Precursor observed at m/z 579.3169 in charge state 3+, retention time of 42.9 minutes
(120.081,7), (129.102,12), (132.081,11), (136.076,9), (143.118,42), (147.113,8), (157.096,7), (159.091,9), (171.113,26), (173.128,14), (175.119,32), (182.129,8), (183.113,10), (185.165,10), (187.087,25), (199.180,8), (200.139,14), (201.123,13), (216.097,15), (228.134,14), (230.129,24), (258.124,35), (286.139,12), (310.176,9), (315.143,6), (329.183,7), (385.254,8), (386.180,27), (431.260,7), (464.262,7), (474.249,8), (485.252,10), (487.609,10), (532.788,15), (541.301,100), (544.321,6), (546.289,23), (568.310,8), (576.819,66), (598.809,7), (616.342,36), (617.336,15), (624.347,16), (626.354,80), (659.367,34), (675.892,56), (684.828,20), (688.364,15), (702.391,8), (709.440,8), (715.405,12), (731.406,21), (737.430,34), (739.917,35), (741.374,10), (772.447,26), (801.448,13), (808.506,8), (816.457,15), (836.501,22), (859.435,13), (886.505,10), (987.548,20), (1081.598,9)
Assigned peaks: y1 +R = 175.12, y3 +PL = 385.25, y8²⁺ = 464.26, y10 +PG = 1081.60, y10²⁺ = 541.30, y11²⁺ +A = 576.82, y12²⁺ +V = 626.35, y13²⁺ +V = 675.89, y14²⁺ +Q = 739.92, b2 +AW = 258.12, b3 +Q = 386.18, b4 +V = 485.25, y10-NH3²⁺ = 532.79, y11-NH3²⁺ = 568.31, y14-NH3²⁺ = 731.41, a2 = 230.13, int. VA-CO = 143.12, int. VA = 171.11, int. QV-CO = 200.14, int. QV = 228.13, int. WQ = 315.14, immonium W = 159.09
Peptide: AWQVVAPGPMGTRPLR
Reliability: very strong
Backbone bonds with an ion: 8 of 15
From protein: Probable alcohol dehydrogenase AdhA (FRAAL0607, Q0RT22)
Species: Frankia alni
Neutral mass: 1734.929 Da
Order not fixed by the main ion series: A1-W2, P7-G8, P9-R13, P14-L15

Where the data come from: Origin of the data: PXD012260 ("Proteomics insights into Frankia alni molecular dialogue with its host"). The sample was taken from Frankia alni ACN14a. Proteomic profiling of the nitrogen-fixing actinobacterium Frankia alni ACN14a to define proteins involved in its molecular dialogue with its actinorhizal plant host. The sample: strain: ACN14a. Cleavage enzyme: trypsin. Acquisition was done on Q Exactive.